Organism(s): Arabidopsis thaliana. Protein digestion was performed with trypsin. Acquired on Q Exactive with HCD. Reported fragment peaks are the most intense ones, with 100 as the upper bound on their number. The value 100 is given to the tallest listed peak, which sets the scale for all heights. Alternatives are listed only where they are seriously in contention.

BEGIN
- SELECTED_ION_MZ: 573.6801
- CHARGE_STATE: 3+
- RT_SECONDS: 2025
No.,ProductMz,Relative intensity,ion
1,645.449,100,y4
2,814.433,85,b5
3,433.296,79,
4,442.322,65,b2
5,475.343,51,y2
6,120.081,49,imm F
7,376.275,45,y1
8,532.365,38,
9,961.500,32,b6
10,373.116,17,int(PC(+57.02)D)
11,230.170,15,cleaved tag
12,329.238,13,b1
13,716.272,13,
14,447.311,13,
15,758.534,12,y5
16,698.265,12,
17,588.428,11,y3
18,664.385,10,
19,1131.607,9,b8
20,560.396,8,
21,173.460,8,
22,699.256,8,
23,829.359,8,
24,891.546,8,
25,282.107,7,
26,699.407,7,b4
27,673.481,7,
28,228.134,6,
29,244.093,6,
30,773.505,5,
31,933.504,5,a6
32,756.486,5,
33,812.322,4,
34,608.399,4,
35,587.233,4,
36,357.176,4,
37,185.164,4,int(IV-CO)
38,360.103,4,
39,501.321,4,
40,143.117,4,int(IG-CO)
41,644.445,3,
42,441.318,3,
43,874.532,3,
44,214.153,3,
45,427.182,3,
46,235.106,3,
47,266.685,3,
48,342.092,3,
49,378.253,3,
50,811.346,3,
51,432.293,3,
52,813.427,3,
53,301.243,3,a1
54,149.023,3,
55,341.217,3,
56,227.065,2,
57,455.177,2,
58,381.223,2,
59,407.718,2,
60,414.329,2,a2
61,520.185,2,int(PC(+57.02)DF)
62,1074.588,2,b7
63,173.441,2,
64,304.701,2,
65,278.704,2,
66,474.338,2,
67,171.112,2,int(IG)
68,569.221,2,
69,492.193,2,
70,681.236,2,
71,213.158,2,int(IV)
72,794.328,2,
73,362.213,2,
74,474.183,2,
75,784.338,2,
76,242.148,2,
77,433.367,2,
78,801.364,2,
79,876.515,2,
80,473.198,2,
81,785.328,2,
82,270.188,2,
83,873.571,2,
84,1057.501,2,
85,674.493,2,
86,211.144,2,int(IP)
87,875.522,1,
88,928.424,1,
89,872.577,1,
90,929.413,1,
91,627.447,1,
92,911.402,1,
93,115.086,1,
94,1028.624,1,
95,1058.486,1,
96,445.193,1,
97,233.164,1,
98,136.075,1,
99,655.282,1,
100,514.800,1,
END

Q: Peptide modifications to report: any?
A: Yes. Reportable: a TMT 6/10/11-plex tag on the N-terminus, carbamidomethylation on C4 and a TMT 6/10/11-plex tag on K11.

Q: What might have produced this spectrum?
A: (+229.16)-VIPC(+57.02)DFIGIVK(+229.16)
Confidence: high, 99%

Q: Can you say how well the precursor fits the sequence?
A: Compared with the calculated m/z (573.6808), the error amounts to -1.3 ppm.